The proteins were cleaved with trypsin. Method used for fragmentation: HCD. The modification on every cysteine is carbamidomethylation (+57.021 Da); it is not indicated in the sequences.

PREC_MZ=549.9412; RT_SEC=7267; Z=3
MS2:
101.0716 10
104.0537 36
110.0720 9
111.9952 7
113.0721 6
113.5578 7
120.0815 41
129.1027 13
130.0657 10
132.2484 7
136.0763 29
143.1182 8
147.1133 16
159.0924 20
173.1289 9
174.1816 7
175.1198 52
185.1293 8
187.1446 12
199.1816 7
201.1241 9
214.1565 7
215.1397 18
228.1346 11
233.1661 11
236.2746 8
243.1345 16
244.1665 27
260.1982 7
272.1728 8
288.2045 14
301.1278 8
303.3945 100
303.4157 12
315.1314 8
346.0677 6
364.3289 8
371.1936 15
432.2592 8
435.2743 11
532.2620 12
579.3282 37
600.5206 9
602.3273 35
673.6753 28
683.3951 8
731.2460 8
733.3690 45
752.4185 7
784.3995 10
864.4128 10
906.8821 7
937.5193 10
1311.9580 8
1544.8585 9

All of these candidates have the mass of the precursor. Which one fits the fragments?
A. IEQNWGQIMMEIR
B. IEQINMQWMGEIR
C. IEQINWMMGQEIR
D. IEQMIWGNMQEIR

The peptide is IEQINWMMGQEIR (C).

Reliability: 0.99
Peak identities:
imm Q 101.0716
imm M 104.0537
imm W 159.0924
y1 175.1198
a2 215.1397
b2 243.1345
y2 288.2045
int GQE 315.1314
b3 371.1936
y5 602.3273
y6 733.3690
b6 784.3995
y7 864.4128